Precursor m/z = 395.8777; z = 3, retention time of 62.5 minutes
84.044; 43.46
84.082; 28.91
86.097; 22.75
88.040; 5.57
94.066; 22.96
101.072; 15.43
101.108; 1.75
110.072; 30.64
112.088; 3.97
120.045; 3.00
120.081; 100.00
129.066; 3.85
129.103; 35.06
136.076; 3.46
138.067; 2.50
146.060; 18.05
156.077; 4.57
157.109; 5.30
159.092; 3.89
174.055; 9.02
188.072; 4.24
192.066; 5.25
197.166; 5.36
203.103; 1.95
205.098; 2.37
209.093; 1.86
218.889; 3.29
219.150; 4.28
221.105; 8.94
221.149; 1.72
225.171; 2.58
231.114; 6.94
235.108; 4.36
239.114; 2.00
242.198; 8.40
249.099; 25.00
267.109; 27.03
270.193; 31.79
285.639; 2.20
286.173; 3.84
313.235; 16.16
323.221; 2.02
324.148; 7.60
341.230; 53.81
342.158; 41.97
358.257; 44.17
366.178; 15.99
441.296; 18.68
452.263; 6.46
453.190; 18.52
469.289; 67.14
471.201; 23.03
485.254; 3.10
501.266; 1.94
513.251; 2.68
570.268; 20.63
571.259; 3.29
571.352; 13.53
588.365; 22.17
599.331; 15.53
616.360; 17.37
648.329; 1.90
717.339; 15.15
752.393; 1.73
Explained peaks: [(84.044, "imm(E-18)"), (86.097, "imm(L/I)"), (101.072, "imm(Q)"), (110.072, "imm(H)"), (112.088, "imm(R-17)"), (120.081, "imm(F)"), (159.092, "imm(W)"), (205.098, "y1"), (239.114, "int(EH-28)"), (242.198, "a2"), (249.099, "int(EH-18)"), (267.109, "int(EH)"), (270.193, "b2"), (285.639, "y4^2"), (313.235, "a3"), (323.221, "b3-18"), (324.148, "y2-18"), (341.230, "b3"), (342.158, "y2"), (366.178, "int(VEH)"), (441.296, "a4"), (452.263, "b4-17"), (453.190, "y3-18"), (469.289, "b4"), (471.201, "y3"), (513.251, "int(FVEH)"), (570.268, "y4"), (588.365, "a5"), (599.331, "b5-17"), (616.360, "b5"), (717.339, "y5")]
Top hit: RLAQFVEHW
Estimated confidence: almost certain, 99%
PTMs: none
Chemical formula: C56H80N16O13
Calculated mass: 1184.6091 Da
Explained intensity: 72%
Bonds covered: 7 of 8
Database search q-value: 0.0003
Observed mass: 1184.611 Da

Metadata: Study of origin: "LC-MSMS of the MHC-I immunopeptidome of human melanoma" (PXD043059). The sample under study is from Homo sapiens. Conditions of this sample: extract: MHC class I immunoprecipitated peptides. No protease step here; the peptides were measured undigested. Acquisition instrument: orbitrap.